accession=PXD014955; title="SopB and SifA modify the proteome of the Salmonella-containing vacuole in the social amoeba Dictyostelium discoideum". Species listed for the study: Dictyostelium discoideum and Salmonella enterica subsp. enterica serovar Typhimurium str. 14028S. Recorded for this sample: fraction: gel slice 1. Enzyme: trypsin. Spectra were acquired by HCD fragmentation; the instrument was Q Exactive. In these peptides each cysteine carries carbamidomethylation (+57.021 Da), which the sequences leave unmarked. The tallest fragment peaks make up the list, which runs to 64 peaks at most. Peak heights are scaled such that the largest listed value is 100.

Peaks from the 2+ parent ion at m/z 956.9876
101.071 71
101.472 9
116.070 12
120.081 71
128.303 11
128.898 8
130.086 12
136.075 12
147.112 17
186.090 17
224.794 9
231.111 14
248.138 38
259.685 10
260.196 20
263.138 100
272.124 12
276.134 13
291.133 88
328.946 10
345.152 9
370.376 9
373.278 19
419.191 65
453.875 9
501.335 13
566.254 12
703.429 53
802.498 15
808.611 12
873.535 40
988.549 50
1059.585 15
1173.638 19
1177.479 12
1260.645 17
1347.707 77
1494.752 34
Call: FE[Methyl]QFSSNADAVTTQILK
Match probability: 90%
Calculated mass: 1911.9578 Da; Error: +1.5 ppm; Intensity explained: 83%; Bonds covered: 13 of 16; Source protein: ATP synthase subunit alpha, mitochondrial (atp1, Q9XPJ9); Protein's organism: Dictyostelium discoideum; Stretches of unproven order: F1-E2
Marked peaks: 147.112: y(1); 260.196: y(2); 373.278: y(3); 501.335: y(4); 703.429: y(6); 802.498: y(7); 873.535: y(8); 988.549: y(9); 1059.585: y(10); 1173.638: y(11); 1347.707: y(13); 1494.752: y(14); 291.133: b(2); 419.191: b(3); 566.254: b(4); 130.086: y(1)-NH3; 263.138: a(2); 248.138: int. QF-CO; 272.124: int. E[Methyl]Q; 276.134: int. QF; 101.071: Imm-Q; 120.081: Imm-F